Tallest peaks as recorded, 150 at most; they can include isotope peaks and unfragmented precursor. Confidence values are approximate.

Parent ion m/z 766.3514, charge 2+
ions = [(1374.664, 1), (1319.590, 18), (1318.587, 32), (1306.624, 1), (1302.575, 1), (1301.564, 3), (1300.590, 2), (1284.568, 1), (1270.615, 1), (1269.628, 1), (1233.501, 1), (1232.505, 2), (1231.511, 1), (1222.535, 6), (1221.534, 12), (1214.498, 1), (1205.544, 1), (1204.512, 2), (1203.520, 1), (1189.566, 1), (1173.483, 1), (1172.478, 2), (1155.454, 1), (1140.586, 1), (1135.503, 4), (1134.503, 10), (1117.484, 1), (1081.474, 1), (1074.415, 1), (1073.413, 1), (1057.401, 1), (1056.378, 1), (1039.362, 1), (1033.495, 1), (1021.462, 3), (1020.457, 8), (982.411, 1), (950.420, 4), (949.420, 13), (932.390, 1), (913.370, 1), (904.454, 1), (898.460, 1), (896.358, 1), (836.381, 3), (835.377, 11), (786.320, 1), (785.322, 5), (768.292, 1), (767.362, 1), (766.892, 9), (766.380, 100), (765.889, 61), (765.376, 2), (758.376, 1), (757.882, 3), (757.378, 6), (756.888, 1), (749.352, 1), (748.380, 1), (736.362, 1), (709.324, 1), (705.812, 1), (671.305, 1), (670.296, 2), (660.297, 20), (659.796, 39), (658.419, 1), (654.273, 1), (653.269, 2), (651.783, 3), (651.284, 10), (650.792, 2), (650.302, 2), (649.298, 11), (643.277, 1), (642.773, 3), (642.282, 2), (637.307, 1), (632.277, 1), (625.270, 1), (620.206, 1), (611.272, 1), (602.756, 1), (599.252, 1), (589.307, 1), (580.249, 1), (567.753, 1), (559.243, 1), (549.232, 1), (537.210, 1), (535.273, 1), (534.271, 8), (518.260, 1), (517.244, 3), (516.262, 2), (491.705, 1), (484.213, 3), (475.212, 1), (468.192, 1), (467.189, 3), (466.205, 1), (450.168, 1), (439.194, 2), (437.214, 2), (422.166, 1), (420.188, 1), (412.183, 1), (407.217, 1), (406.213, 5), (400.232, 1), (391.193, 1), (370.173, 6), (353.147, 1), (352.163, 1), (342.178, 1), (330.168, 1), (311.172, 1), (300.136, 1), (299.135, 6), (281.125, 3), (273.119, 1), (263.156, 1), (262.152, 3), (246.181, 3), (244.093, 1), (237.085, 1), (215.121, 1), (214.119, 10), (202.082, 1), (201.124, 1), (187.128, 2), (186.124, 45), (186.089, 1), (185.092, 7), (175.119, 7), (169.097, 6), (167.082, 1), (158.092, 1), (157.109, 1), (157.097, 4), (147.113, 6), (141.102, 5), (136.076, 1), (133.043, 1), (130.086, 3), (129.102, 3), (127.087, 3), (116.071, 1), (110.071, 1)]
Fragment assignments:
129.10  y1-H2O
130.09  y1-NH3
133.04  imm. C(cam)
147.11  y1
157.10  int(PS-CO)
158.09  int(NA-CO)
167.08  int(PS-H2O)
185.09  int(PS)
186.09  int(NA)
186.12  a2
187.13  a2 M+1
202.08  int(SN)
214.12  b2
215.12  b2 M+1
244.09  int(DQ)
246.18  y2
273.12  int(SNA)
281.13  int(PSN-H2O)
299.14  int(PSN)
300.14  int(PSN) M+1
311.17  b3
370.17  int(PSNA)
406.21  y3
407.22  y3 M+1
466.21  y7-H2O²⁺
475.21  y7²⁺
484.21  int(PSNAN)
516.26  y4-H2O
517.24  y4-NH3
534.27  y4
535.27  y4 M+1
559.24  y9-NH3²⁺
567.75  y9²⁺
602.76  y10-NH3²⁺
611.27  y10²⁺
632.28  y5-NH3
649.30  y5
650.30  y5 M+1
650.79  y11-H2O²⁺
651.28  y11-NH3²⁺
651.78  y11-NH3²⁺ M+1
659.80  y11²⁺
660.30  y11²⁺ M+1
670.30  int(PSNANW)
671.31  int(PSNANW) M+1
709.32  y12²⁺
835.38  y6
836.38  y6 M+1
932.39  y7-NH3
949.42  y7
950.42  y7 M+1
1020.46  y8
1021.46  y8 M+1
1117.48  y9-NH3
1134.50  y9
1135.50  y9 M+1
1203.52  y10-H2O
1204.51  y10-NH3
1221.53  y10
1222.54  y10 M+1
1301.56  y11-NH3
1302.58  y11-NH3 M+1
1318.59  y11
1319.59  y11 M+1
Top hit: NVPSNANWDQC(cam)VK
Match confidence: 0.99
Modifications: carbamidomethylation on C11
Molecular formula: C64H98N20O22S
Monoisotopic mass: 1530.6885 Da
Precursor mass error: -0.2 ppm
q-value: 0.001
Protein match: LD24714p (Prp40, Q9VQK5)
Location: 244-256
Precursor neutral mass: 1530.688 Da
Order not shown by the fragments: none

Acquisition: Sample origin: Drosophila melanogaster. Conditions of this sample: material: third instar larvae; genotype: mef2-Gal4 > UAS-Nep4A::roGFP (muscle overexpression of GFP-tagged Nep4); treatment: bait: Nep4A::roGFP; extract: anti-GFP pull-down, on-bead tryptic digest. Digest: trypsin. Spectra from Q Exactive.